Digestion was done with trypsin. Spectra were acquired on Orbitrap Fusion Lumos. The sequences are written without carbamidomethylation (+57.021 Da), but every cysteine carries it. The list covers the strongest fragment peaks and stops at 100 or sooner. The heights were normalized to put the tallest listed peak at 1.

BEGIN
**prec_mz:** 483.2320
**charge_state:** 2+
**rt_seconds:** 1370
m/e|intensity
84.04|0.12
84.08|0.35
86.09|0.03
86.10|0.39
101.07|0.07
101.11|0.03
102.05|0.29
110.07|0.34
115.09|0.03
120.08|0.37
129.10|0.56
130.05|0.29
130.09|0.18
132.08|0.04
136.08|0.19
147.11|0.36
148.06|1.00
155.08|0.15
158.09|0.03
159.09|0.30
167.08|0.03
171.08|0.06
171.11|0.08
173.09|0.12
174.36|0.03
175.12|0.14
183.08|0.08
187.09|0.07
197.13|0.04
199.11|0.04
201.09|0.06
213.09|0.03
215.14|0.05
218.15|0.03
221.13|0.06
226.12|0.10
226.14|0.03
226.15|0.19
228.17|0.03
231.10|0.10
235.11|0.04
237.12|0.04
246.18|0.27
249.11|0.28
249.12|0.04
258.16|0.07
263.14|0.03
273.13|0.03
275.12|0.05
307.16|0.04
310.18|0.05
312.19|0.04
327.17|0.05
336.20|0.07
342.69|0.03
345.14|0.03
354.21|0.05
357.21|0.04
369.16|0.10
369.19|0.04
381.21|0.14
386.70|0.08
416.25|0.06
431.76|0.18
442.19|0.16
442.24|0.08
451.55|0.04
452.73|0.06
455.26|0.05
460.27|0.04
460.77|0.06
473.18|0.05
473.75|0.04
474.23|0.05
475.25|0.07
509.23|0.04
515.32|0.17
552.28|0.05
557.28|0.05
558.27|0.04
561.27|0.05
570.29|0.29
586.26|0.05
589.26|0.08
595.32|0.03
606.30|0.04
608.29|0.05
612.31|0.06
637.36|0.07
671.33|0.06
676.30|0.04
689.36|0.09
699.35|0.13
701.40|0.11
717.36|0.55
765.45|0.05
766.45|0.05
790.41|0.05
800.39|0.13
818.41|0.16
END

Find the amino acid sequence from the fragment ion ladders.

The neutral mass of the precursor (m/z 483.2320, 2+) is 964.449 Da.

Stepping through the b ions from the N-terminus, beginning from a proton (1.007):
b2 226.15: +225.14 = a gap consistent with K + P
b3 354.21: +128.06 = Q
b4 455.26: +101.05 = T
b5 570.29: +115.03 = D
b6 717.36: +147.07 = F
b7 818.41: +101.05 = T
From the last b ion to the whole peptide (MH+, less water): 129.04 = E

Together the steps give <225.14>QTDFTE, with each open stretch written as its mass.

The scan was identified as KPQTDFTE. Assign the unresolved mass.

225.14: KP, 225.148 by calculation
Its calculated mass is 964.450 Da, and the precursor gives 964.449.

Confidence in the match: high
Fragment matches:
Imm-E-H2O	84.04
Imm-K-NH3	84.08
Imm-Q	101.07
a_1	101.11
Imm-E	102.05
Imm-F	120.08
y_1-H2O	130.05
y_1	148.06
b_2	226.15
y_2-H2O	231.10
y_2	249.11
int. PQT	327.17
b_3-H2O	336.20
int. QTD	345.14
b_3	354.21
int. PQTD	442.19
b_4	455.26
precursor-H2O(2+)	474.23
b_5-H2O	552.28
b_5	570.29
int. PQTDF	589.26
a_6	689.36
b_6-H2O	699.35
b_6	717.36
a_7	790.41
b_7-H2O	800.39
b_7	818.41
Probably mixed in: HHYAVLIHEQAK (3+, m/z 482.59): y_1 147.11, y_2 218.15, b_2 275.12, y_4 475.25, b_4 509.23, b_5 608.29, y_5 612.31